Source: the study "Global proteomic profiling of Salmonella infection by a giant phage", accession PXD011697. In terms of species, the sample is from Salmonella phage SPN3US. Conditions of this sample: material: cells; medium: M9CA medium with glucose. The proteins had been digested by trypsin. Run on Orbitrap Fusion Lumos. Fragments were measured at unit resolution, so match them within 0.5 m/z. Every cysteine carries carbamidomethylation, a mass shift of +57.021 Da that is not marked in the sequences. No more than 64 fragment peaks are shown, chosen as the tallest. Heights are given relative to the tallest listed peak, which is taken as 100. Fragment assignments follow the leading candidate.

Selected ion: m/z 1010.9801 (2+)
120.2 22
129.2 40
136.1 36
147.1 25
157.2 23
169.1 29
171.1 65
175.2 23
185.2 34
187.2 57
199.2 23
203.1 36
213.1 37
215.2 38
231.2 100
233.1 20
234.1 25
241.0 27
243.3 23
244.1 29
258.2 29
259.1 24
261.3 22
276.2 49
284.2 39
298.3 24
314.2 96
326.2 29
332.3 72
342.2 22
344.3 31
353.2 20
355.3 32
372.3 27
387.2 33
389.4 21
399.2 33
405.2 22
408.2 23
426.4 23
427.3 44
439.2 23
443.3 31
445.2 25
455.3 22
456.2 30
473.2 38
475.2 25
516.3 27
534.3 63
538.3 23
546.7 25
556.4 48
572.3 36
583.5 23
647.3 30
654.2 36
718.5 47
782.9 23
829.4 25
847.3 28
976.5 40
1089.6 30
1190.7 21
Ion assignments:
y(1) +K: 147.1
y(2) +E: 276.2
y(3) +E: 405.2
y(4) +E: 534.3
y(6) +AI: 718.5
y(8) +EE: 976.5
y(9) +L: 1089.6
y(10) +T: 1190.7
b(2) +TE: 231.2
b(3) +T: 332.3
b(4) +L: 445.2
y(1)-H2O: 129.2
y(2)-H2O: 258.2
y(4)-H2O: 516.3
y(7)-H2O: 829.4
b(2)-H2O: 213.1
b(3)-H2O: 314.2
b(4)-H2O: 427.3
b(5)-H2O: 556.4
a(2): 203.1
Assignment: TETLEEQTLEEAIEEEK
Match probability: 0.99
Theoretical neutral mass: 2019.9372 Da
Precursor error: +4.2 ppm
Cleavages seen: 11 of 16
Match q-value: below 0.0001